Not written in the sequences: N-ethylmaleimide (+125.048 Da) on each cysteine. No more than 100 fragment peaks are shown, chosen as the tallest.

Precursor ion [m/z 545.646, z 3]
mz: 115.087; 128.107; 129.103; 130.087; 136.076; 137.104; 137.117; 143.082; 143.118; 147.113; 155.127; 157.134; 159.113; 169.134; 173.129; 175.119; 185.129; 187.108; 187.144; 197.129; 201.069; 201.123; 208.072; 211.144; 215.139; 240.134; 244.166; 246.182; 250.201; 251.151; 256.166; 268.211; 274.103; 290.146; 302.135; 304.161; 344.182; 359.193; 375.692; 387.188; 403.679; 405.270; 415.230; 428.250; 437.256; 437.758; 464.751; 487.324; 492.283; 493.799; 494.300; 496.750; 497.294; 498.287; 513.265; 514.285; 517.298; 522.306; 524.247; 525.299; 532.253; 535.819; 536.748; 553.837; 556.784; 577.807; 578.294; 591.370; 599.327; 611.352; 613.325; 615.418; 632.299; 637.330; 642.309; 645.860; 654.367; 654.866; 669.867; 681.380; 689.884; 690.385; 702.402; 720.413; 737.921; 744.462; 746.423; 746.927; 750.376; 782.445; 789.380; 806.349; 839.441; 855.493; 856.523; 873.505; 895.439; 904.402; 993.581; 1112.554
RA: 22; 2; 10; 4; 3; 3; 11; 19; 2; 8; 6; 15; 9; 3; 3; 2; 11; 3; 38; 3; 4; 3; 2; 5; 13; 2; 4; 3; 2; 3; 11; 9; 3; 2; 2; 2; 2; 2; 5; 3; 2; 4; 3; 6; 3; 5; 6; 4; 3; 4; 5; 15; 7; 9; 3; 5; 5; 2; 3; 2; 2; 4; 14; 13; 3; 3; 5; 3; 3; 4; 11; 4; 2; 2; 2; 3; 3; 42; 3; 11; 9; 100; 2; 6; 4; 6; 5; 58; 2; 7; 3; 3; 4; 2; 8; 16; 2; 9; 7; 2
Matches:
1. AAIASDIHK[Label:13C(6)15N(2)]ESVHLK[Label:13C(6)15N(2)] (firm)
Mods: a heavy SILAC label on K9 and a heavy SILAC label on K15; Theoretical neutral mass: 1633.9123 Da; Cleavages seen: 13 of 14; Measured neutral mass: 1633.916 Da
Peaks accounted for:
155.13	y1
268.21	y2
405.27	y3
591.37	y5
720.41	y6
856.52	y7
993.58	y8
497.29	y8^2+
553.84	y9^2+
611.35	y10^2+
654.87	y11^2+
690.39	y12^2+
746.93	y13^2+
498.29	y13^3+
782.45	y14^2+
143.08	b2
256.17	b3
137.12	y1-H2O
250.20	y2-H2O
702.40	y6-H2O
645.86	y11-H2O^2+
681.38	y12-H2O^2+
737.92	y13-H2O^2+
115.09	a2
157.13	AI-CO internal
159.11	SV-CO internal
185.13	AI internal
187.11	SV internal
251.15	IH internal
274.10	ASD internal
387.19	IASD internal

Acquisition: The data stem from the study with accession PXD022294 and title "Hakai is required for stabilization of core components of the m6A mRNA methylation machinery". Organism of origin: Drosophila melanogaster. Digestion: trypsin. Fragment spectra were generated by HCD and measured on Q Exactive Plus.